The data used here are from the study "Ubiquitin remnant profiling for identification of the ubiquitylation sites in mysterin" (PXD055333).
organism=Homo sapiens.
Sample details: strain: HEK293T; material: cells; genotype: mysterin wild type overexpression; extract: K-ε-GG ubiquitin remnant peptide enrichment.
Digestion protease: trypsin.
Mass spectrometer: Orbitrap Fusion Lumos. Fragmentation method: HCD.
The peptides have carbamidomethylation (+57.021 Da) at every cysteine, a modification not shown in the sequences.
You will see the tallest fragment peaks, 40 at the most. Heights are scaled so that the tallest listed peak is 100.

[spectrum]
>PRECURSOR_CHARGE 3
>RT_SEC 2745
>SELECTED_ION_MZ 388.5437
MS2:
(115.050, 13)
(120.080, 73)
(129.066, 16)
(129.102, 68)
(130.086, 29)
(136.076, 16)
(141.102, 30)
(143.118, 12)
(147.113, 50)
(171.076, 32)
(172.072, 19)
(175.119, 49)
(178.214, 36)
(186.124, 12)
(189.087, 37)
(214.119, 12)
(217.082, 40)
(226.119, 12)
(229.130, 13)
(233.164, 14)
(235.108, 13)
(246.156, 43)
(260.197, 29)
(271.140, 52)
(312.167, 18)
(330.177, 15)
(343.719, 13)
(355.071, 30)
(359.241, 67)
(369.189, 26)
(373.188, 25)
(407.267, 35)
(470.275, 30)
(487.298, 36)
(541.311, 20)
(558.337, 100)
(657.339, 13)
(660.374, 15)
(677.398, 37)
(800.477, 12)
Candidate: TDFK(gg)AQLAR
Probability: 0.99
Modified residues: a diglycine remnant of ubiquitin on K4; Theoretical neutral mass: 1162.6095 Da; Bond coverage: 7 of 8; Source protein: Ribonuclease P protein subunit p20 (POP7, O75817); Protein positions: 43-51; Protein's organism: Homo sapiens; Stretches of unproven order: T1-D2
Matched peaks: 120.080 Imm-F | 175.119 y1 | 189.087 a2 | 217.082 b2 | 229.130 y2-NH3 | 246.156 y2 | 359.241 y3 | 470.275 y4-NH3 | 487.298 y4 | 541.311 y5-NH3 | 558.337 y5 | 800.477 y6